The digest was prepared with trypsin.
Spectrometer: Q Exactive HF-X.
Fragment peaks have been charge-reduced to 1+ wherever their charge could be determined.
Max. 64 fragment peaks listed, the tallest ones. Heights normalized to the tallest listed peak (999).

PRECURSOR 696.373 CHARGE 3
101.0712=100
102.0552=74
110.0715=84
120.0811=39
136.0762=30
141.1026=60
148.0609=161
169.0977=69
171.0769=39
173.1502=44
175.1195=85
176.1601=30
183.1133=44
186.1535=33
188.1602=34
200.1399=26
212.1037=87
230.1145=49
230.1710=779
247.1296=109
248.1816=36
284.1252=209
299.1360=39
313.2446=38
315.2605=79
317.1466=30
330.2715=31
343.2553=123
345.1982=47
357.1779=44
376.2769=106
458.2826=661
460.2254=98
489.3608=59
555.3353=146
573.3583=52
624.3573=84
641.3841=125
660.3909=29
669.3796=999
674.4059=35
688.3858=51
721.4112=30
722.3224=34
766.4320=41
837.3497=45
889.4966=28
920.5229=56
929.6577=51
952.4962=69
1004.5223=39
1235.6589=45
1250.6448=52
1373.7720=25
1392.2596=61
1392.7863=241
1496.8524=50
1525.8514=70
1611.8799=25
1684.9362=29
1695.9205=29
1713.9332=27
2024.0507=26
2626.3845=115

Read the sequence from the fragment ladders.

Neutral mass 2086.097 Da (precursor m/z 696.373, 3+).

Start at 19.018 (water plus a proton) and follow the y series from the C-terminus:
y1 148.0609: +129.0431 = E
y2 247.1296: +99.0687 = V
y? 920.5229: +673.3933 = a gap of unknown composition
y? 1250.6448: +330.1219 = a gap of unknown composition
Taking the last y ion from MH+ leaves 836.46 = a gap of unknown composition

Starting from a proton (1.007), the b series reads from the N-terminus:
b1 343.2553: +342.2480 = L/I with the terminal +229.16
b2 458.2826: +115.0273 = D
b3 555.3353: +97.0527 = P
b4 669.3796: +114.0443 = N
b5 766.4320: +97.0524 = P
b? 952.4962: +186.0642 = a mass that would fit W, or A + D, or E + G
b? 1611.8799: +659.3837 = a gap of unknown composition

The complement of y 1250.6448 lies 71.03 from b 766.4320: A
The complement of y 1250.6448 lies 115.03 from b 952.4962: D
The complement of y 920.5229 lies 215.09 from b 952.4962: a mass that would fit N + T, or Q + S
The complement of y 920.5229 lies 444.29 from b 1611.8799: a mass that would fit K(+229.16) + S
The complement of y 247.1296 lies 229.10 from b 1611.8799: a mass that would fit Q + T

So far the sequence reads [+229.1629]-LDPNPAD<215.09><444.29><229.10>VE, with masses in place of the unread parts. L stands for leucine or isoleucine, which have the same mass.

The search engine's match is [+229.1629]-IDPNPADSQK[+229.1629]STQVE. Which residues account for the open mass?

- SQ: calculated 215.091, observed 215.09
- K[+229.1629]S: calculated 444.290, observed 444.29
- TQ: calculated 229.106, observed 229.10
Calculated mass 2086.095 Da; observed 2086.097 Da.

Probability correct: 0.99
Matched peaks:
ion	m/z
imm. Q	101.0712
imm. E	102.0552
internal PA-CO	141.1026
y1	148.0609
internal PA	169.0977
internal PN	212.1037
internal TQ	230.1145
intact tag	230.1710
y2	247.1296
internal PAD	284.1252
internal STQ-H2O	299.1360
a1	315.2605
internal STQ	317.1466
b1	343.2553
y3-H2O	357.1779
b2	458.2826
b3	555.3353
internal SQK[+229.1629]	573.3583
a4	641.3841
internal SQK[+229.1629]S	660.3909
b4	669.3796
internal QK[+229.1629]ST	674.4059
internal DSQK[+229.1629]	688.3858
b5	766.4320
y6	920.5229
b7	952.4962
y9	1250.6448
b11	1611.8799